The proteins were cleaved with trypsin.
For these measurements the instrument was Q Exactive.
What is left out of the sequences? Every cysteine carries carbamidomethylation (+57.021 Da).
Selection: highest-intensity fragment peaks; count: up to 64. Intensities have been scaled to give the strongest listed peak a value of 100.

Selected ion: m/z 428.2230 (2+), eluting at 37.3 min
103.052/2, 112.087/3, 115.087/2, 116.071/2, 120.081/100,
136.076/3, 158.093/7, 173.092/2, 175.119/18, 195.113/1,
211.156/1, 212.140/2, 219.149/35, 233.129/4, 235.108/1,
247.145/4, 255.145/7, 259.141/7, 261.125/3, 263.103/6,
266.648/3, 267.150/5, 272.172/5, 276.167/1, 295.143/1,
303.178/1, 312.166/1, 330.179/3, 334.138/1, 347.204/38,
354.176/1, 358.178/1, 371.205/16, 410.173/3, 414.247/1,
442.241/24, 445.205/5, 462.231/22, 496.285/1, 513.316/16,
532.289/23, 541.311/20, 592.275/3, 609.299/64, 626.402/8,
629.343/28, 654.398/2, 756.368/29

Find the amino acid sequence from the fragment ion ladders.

Converting the precursor at m/z 428.2230 (2+) to neutral mass gives 854.431 Da.

y ions, from the C-terminus, starting at water plus a proton (19.018):
y1 175.119: +156.101 = R
y2 276.167: +101.048 = T
y3 347.204: +71.037 = A
y4 462.231: +115.027 = D
y5 609.299: +147.068 = F
y6 756.368: +147.069 = F
Last y -> MH+ (whole peptide): 99.07 = V

With a calculated mass of 854.429 Da, VFFDATR is the matched peptide.

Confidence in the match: confident, 99%
What each peak is: imm R-NH3 (112.087), imm F (120.081), y1-NH3 (158.093), internal AT (173.092), y1 (175.119), a2 (219.149), internal FD-CO (235.108), b2 (247.145), y2-NH3 (259.141), internal FD (263.103), internal FF-CO (267.150), y2 (276.167), internal FF (295.143), y3-NH3 (330.179), internal FDA (334.138), y3 (347.204), internal FFD (410.173), y4-NH3 (445.205), y4 (462.231), y5-NH3 (592.275), y5 (609.299), y6 (756.368)